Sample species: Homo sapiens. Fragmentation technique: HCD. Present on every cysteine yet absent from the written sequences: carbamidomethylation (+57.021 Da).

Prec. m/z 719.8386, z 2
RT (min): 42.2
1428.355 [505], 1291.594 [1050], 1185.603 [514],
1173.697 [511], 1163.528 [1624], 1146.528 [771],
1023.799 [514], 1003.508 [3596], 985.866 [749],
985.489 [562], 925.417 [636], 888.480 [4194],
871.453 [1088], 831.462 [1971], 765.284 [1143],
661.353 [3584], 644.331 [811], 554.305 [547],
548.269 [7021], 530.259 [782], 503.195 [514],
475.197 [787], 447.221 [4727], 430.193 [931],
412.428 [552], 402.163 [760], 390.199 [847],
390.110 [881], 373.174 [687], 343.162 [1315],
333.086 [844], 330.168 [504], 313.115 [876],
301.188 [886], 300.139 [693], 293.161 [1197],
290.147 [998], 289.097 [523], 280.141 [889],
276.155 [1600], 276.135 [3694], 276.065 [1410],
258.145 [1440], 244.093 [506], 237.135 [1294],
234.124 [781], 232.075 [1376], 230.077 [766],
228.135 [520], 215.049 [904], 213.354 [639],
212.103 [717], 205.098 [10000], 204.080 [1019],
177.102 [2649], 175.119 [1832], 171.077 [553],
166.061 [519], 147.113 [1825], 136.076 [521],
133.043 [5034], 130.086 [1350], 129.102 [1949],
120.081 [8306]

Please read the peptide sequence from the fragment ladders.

The precursor is at m/z 719.8386, its charge is 2+, and its neutral mass is 1437.663 Da.

The y series goes from the C-terminus, and its starting value is water plus a proton (19.018):
y1 147.113: +128.095 = K
y2 276.155: +129.042 = E
y3 390.199: +114.044 = N
y4 447.221: +57.022 = G
y5 548.269: +101.048 = T
y6 661.353: +113.084 = L/I
y8 831.462: +170.109 = a gap that fits A + V, or G + L/I (order open)
y9 888.480: +57.018 = G
y10 1003.508: +115.028 = D
y ion 1291.594: +288.086 = a gap that fits C(+57.02) + Q (order open)
Gap between the last y ion and the whole peptide (MH+): 147.08 = F

For the b series, read from the N-terminus and start from a proton (1.007):
b2 205.098: +204.091 = a gap that fits F + G (order open)
b3 276.135: +71.037 = A
b ion 1163.528: +887.393 = an unresolved gap
From: last b ion; to: whole peptide (MH+ - H2O); difference: 257.13 = a gap that fits A + W, or E + K, or R + T (order open)

Across the two ladders, b 205.098 to the complement of y 1291.594: 57.01 = G
Across the two ladders, b 276.135 to the complement of y 1003.508: 160.03 = C(+57.02)

These singly charged ions give only part of the sequence: FGACDG[170.109]LTGNEK. I and L are not distinguished.

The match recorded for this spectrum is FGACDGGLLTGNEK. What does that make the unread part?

Gap 170.109 -> GL (170.106)
Whole peptide: calculated 1437.656 Da, measured 1437.663.

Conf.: secure, 99%
Marked peaks: imm F 120.081 | y1-H2O+ 129.102 | y1-NH3+ 130.086 | imm C(cam) 133.043 | y1+ 147.113 | a2+ 177.102 | AC-CO internal 204.080 | b2+ 205.098 | GGL internal 228.135 | DGG internal 230.077 | AC internal 232.075 | NE internal 244.093 | y2-H2O+ 258.145 | CD internal 276.065 | b3+ 276.135 | y2+ 276.155 | GAC internal 289.097 | CDG internal 333.086 | DGGL internal 343.162 | y3-NH3+ 373.174 | CDGG internal 390.110 | y3+ 390.199 | TGNE internal 402.163 | y4-NH3+ 430.193 | y4+ 447.221 | y5-H2O+ 530.259 | y5+ 548.269 | y6-NH3+ 644.331 | y6+ 661.353 | y8+ 831.462 | y9-NH3+ 871.453 | y9+ 888.480 | y10-H2O+ 985.489 | y10+ 1003.508 | b12+ 1163.528 | y13+ 1291.594